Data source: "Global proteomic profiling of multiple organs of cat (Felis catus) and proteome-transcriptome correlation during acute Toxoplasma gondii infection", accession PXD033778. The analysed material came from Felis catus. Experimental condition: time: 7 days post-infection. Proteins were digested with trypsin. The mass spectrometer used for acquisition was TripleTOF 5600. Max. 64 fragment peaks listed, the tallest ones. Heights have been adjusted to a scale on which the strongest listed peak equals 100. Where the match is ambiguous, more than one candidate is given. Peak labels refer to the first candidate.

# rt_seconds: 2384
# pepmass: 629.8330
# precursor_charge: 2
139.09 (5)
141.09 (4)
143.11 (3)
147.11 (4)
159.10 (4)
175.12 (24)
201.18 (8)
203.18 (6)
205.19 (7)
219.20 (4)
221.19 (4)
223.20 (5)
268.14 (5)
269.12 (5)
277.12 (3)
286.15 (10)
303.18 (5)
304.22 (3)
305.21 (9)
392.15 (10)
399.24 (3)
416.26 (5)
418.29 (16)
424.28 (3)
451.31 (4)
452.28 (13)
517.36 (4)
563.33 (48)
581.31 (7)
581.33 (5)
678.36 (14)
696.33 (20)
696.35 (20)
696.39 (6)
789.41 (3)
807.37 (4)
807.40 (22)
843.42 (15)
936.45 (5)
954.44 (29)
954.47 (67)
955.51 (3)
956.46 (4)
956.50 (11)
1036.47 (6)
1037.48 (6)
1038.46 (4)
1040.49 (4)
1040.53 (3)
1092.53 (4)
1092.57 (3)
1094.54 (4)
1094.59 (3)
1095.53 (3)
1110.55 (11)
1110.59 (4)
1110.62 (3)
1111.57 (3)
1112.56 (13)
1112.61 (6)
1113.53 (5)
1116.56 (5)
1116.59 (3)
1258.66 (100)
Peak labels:
175.12  y1
303.18  y2
416.26  y3
563.33  y4
678.36  y5
807.40  y6
452.28  b1
581.33  b2
696.35  b3
843.42  b4
956.50  b5
286.15  y2-NH3
399.24  y3-NH3
424.28  a1
392.15  EDF internal
305.21  cleaved tag
Peptide call: [+304.2054]-FEDFLQR (prob. 99%)
Modified residues: an iTRAQ 8-plex tag on the N-terminus | Molecular formula: C51[13C]7H87N14[15N]O16 | Calculated monoisotopic mass: 1257.6660 Da | Mass error: -11.6 ppm | Explained intensity: 33% | Species: Felis catus | Residues whose order the peaks leave open: none